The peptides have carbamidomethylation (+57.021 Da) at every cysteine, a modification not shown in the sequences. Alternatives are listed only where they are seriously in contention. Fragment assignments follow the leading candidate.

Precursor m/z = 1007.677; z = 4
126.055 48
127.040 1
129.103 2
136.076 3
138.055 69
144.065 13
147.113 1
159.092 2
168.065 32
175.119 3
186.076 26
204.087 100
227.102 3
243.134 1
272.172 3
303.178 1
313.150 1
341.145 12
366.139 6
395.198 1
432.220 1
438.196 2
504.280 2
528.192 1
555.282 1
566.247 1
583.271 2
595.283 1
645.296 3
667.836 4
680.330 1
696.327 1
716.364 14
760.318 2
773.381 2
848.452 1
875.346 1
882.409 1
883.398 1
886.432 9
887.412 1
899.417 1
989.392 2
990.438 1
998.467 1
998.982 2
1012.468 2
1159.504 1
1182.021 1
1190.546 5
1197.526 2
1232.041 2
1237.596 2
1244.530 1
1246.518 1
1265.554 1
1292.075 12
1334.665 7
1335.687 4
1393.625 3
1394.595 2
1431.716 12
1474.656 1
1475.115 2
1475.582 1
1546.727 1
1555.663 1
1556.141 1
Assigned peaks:
y1: 175.119
y3: 395.198
y5: 645.296
y6: 760.318
y7: 875.346
y8: 989.392
y10: 1159.504
y11: 1246.518
b4: 504.280
HexNAc fragment oxonium: 138.055
HexNAc fragment oxonium: 144.065
HexNAc-2H2O oxonium: 168.065
HexNAc-H2O oxonium: 186.076
HexNAc oxonium: 204.087
HexHexNAc oxonium: 366.139
Hex2HexNAc oxonium: 528.192
Y0^2: 1190.546
Y1^2: 1292.075
Y2^2: 1393.625
Y3^2: 1474.656
Y4^2: 1555.663
immonium Y: 136.076
immonium W: 159.092
Match: FKLDWLGNCSGLNDDSYGYR with an N-glycan of about 1648 Da, composition not settled
ID confidence: probable
Other contenders: -
Observed mass: 4026.679 Da

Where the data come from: Species of origin: Mus musculus. Proteolysis was carried out with trypsin.